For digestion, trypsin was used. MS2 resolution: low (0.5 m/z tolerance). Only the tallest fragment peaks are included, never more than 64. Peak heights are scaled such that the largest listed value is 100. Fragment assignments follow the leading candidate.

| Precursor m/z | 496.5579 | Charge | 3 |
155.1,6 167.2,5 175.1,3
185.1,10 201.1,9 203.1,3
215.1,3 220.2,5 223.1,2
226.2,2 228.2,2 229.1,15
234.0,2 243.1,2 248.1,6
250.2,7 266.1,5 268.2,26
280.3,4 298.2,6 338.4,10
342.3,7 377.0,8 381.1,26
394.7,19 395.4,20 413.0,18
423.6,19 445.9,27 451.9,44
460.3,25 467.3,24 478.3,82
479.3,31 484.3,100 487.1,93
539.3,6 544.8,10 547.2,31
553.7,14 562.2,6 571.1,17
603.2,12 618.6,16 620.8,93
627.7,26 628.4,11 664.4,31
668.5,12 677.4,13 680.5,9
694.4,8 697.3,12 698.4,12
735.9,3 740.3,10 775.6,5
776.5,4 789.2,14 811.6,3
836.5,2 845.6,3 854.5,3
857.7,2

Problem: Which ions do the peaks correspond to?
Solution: y(1) 155.1 | y(6) 740.3 | y(8)++ 467.3 | y(9)++ 547.2 | y(10)++ 620.8 | y(11)++ 664.4 | b(2) 248.1 | b(9)++ 553.7 | b(9)-H2O++ 544.8 | a(2) 220.2

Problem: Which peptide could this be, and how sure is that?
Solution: C(cam)SFC(cam)GK(+8)DQDQVK(+8), probability 0.99

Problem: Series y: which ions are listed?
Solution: y1, y6, y8, y9, y10 and y11.

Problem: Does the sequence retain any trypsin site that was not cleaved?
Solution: It has none.

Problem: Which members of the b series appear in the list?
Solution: b2 and b9.